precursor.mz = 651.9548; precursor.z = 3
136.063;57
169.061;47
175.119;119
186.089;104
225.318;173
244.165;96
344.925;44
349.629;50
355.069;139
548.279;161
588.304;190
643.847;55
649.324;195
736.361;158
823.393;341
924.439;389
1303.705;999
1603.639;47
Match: ANNSQESNNATSSTSQGTR
Est. probability: 90%
Not ruled out: none close
Chemical formula: C72H120N28O36 | Calculated mass: 1952.8420 Da | Bond coverage: 7 of 18 | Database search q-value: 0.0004 | Protein match: Transcriptional regulatory protein UME6 (UME6, P39001) | Observed mass: 1952.843 Da | Order not fixed by the main ion series: A1-N2, N3-A10, S15-T18
What each peak is: 169.061 -> b2-NH3 | 175.119 -> y1 | 186.089 -> b2 | 548.279 -> y5 | 649.324 -> y6 | 736.361 -> y7 | 823.393 -> y8 | 924.439 -> y9

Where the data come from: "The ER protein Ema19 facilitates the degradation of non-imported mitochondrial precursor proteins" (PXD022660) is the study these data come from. The study's record names Chlamydomonas reinhardtii and Saccharomyces cerevisiae. The study asks how the ER membrane protein Ema19 affects the fate of mitochondrial precursor proteins that fail to be imported in yeast. Sample details: material: cell lysate; medium: full medium with 2% glucose; extract: GFP-Trap co-immunoprecipitation, on-bead tryptic digest. The peptides come from proteins digested with trypsin. Mass spectrometer used: Q Exactive HF. Fragment m/z values are singly charged equivalents where a charge could be assigned, and as recorded otherwise.